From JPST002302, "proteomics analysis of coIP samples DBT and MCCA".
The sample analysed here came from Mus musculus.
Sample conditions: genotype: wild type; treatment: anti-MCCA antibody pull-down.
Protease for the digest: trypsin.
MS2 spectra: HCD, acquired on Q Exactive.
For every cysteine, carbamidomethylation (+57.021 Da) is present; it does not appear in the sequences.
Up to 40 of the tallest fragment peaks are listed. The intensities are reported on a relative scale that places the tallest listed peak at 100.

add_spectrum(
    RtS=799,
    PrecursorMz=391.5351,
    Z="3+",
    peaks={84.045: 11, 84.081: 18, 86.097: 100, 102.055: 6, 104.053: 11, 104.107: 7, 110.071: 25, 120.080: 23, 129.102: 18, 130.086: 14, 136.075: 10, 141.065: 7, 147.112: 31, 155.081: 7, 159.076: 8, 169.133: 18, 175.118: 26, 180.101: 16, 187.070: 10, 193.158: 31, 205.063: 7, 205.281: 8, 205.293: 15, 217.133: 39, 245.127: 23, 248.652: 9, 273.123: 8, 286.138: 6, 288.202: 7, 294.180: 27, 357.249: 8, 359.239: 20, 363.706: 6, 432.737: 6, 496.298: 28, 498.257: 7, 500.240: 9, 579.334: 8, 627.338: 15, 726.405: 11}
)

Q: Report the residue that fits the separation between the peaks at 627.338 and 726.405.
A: Gap: 99.067 | Match: valine (V) | Residue mass: 99.068

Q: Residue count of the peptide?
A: 10 residues.

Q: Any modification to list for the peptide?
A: Yes, the following: oxidation on M2.

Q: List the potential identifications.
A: IM[+15.9949]GEVMHALR, probability 99%

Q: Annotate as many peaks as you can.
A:
| m/z | ion |
|---|---|
| 84.045 | imm(E-H2O) |
| 86.097 | imm(L/I) |
| 102.055 | imm(E) |
| 104.053 | imm(M) |
| 110.071 | imm(H) |
| 175.118 | y(1) |
| 248.652 | y(4)(2+) |
| 286.138 | GEV internal |
| 288.202 | y(2) |
| 359.239 | y(3) |
| 363.706 | y(6)(2+) |
| 496.298 | y(4) |
| 627.338 | y(5) |
| 726.405 | y(6) |

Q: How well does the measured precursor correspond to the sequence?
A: -0.6 ppm, based on a calculated m/z of 391.5353.

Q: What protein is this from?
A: LIM domain-binding protein 3 (Ldb3, Q9JKS4), residues 613 to 622.

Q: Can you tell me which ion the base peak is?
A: Peak at m/z 86.097, assigned imm(L/I): the immonium ion of leucine or isoleucine.

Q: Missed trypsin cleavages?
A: No, none.